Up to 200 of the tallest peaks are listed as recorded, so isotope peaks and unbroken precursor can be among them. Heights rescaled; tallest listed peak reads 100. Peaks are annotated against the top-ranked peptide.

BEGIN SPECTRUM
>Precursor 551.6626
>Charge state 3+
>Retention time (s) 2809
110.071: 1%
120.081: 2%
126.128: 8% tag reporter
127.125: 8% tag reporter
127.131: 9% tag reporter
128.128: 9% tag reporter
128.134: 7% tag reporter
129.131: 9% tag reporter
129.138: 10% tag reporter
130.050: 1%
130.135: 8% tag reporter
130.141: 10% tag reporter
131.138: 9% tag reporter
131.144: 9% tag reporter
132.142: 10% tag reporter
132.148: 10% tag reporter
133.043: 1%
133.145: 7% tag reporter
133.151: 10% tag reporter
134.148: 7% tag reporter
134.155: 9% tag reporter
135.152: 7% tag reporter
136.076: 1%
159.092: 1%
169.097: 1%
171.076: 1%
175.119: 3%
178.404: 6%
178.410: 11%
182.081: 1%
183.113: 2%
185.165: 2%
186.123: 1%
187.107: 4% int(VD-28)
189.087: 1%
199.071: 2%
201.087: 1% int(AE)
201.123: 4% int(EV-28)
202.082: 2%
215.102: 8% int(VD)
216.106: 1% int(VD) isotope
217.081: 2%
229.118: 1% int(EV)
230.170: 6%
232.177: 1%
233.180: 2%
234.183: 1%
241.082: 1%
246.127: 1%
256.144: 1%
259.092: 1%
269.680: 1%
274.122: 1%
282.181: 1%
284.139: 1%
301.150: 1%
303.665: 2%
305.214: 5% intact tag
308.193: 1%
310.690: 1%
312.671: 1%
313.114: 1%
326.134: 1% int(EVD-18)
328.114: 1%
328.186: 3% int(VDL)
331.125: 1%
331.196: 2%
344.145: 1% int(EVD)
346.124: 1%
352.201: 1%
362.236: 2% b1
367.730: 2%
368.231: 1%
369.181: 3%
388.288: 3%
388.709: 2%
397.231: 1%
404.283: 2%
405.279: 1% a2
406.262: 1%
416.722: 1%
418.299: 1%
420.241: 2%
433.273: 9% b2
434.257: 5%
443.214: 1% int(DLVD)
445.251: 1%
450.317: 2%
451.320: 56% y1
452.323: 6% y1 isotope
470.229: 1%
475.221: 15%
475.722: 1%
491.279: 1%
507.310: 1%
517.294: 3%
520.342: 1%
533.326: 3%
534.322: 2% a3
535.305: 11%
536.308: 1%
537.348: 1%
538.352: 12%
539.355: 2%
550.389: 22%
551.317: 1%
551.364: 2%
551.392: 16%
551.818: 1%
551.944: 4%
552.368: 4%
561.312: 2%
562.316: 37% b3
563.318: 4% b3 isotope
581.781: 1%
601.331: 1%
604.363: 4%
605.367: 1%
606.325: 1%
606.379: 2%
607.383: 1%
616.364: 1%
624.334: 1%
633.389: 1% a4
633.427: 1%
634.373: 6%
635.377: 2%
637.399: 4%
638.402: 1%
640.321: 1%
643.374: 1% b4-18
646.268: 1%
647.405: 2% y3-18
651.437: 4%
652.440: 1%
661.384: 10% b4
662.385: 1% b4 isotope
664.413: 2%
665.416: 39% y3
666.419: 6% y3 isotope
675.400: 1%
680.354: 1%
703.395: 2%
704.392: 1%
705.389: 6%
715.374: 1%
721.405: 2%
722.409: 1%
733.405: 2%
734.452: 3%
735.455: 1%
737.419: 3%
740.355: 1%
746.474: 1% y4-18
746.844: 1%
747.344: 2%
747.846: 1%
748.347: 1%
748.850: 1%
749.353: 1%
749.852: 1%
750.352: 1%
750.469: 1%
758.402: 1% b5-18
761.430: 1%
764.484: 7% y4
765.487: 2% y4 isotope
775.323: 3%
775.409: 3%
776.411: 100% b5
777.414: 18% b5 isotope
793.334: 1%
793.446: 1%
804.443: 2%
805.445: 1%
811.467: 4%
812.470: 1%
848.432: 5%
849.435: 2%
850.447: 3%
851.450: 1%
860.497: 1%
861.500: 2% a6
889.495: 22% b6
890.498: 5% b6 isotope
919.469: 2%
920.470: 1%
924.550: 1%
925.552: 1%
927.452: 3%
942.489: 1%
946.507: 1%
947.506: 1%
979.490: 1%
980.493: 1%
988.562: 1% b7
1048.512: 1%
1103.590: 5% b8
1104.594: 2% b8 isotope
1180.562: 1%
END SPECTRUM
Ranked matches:
* [TMTpro]-GAEVDLVDVK[TMTpro]	0.99
Modifications: a TMTpro tag on the N-terminus and a TMTpro tag on K10; Error: +1.1 ppm; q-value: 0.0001; Protein's organism: Homo sapiens; Measured neutral mass: 1651.966 Da; Order not shown by the fragments: none

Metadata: The specimen is from Homo sapiens. The peptides result from digestion with trypsin. Precursors were fragmented using HCD; instrument: Orbitrap Fusion Lumos.